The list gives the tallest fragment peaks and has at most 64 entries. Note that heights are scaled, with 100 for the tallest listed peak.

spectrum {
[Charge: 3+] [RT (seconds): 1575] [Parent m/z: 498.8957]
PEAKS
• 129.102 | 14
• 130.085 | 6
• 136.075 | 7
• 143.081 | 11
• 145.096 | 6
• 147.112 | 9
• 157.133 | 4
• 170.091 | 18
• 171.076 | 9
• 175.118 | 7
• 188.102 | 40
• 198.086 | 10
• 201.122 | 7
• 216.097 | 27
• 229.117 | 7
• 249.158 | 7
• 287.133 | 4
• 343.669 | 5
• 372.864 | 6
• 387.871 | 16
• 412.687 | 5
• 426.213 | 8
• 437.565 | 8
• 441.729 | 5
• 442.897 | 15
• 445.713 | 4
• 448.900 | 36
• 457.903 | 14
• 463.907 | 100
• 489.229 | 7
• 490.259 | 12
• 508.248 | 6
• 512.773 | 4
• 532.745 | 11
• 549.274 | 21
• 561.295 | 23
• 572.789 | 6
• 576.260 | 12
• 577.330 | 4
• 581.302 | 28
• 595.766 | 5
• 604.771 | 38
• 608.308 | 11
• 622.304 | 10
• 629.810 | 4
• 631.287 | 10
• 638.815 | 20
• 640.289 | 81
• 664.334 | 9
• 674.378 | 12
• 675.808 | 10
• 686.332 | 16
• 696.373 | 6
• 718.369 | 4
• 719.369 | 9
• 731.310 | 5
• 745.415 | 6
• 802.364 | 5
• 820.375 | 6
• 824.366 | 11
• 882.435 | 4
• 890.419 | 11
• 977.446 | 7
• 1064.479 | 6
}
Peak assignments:
175.118,y1
549.274,y4
686.332,y5
343.669,y5^2+
890.419,y7
445.713,y7^2+
977.446,y8
489.229,y8^2+
1064.479,y9
532.745,y9^2+
576.260,y10^2+
604.771,y11^2+
640.289,y12^2+
675.808,y13^2+
216.097,b2
287.133,b3
595.766,y11-H2O^2+
631.287,y12-H2O^2+
198.086,b2-H2O
188.102,a2
Proposed peptides: {"[+57.0215]-SAAGSSSGFHSWTR": "75%"}
Precursor neutral mass: 1493.665 Da

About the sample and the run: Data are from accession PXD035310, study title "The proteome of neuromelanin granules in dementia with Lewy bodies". organism=Homo sapiens. Proteins were cut into peptides with trypsin. Recorded with HCD fragmentation (instrument: Orbitrap Fusion Lumos).